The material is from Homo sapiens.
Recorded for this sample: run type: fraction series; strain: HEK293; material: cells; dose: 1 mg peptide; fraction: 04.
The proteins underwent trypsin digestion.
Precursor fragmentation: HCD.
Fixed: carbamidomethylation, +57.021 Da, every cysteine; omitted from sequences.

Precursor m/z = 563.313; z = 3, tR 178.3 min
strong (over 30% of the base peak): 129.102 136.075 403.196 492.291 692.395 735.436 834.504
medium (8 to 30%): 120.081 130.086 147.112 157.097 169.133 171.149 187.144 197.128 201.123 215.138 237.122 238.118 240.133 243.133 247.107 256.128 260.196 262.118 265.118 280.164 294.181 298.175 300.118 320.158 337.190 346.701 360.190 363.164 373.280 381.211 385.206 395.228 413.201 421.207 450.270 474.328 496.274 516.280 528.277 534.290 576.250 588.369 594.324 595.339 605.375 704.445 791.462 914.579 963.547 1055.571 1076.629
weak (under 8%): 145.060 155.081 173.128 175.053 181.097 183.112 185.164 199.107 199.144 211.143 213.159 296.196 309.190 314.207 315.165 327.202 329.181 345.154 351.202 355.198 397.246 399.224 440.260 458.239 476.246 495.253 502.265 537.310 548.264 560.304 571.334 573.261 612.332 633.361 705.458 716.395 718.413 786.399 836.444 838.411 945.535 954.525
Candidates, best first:
1. (carb)-LYTLVTYVPVTTFK, probability 0.99
Modified residues: carbamylation on the N-terminus
Formula: C82H126N16O22
Calculated monoisotopic mass: 1686.9233 Da
Intensity explained: 41%
Backbone bonds with an ion: 13 of 13
From protein: Large ribosomal subunit protein eL31 (RPL31, P62899)
Organism: Homo sapiens
Measured neutral mass: 1686.917 Da
Fragment annotation:
147.112: y(1)
294.181: y(2)
395.228: y(3)
496.274: y(4)
595.339: y(5)
298.175: y(5)(2+)
692.395: y(6)
346.701: y(6)(2+)
791.462: y(7)
954.525: y(8)
1055.571: y(9)
157.097: b(1)
320.158: b(2)
421.207: b(3)
534.290: b(4)
633.361: b(5)
130.086: y(1)-NH3
403.196: b(3)-H2O
516.280: b(4)-H2O
716.395: b(6)-H2O
129.102: a(1)
296.196: int. VPV
314.207: int. TLV
360.190: int. YVP
397.246: int. VPVT
399.224: int. PVTT
120.081: F immonium
136.075: Y immonium